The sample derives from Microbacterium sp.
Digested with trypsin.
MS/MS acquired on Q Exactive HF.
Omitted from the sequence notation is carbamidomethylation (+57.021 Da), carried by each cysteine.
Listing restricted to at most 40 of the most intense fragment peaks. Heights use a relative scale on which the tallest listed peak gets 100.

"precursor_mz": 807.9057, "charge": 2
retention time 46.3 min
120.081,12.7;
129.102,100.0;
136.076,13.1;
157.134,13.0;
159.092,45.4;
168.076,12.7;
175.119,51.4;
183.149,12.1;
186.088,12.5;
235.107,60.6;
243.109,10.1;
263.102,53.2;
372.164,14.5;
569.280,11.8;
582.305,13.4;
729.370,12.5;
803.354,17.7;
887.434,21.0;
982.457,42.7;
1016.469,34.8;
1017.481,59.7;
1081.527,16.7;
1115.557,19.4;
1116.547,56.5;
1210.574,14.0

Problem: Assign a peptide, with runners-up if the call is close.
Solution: QGWKVEGTPEWAAR
Assignment confidence: 0.99

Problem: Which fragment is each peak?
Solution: 175.119 -> y(1), 159.092 -> imm(W), 1016.469 -> y(9), 887.434 -> y(8), 1115.557 -> y(10), 372.164 -> b(3), 582.305 -> b(5)-NH3, 168.076 -> b(2)-H2O, 729.370 -> y(6), 186.088 -> b(2)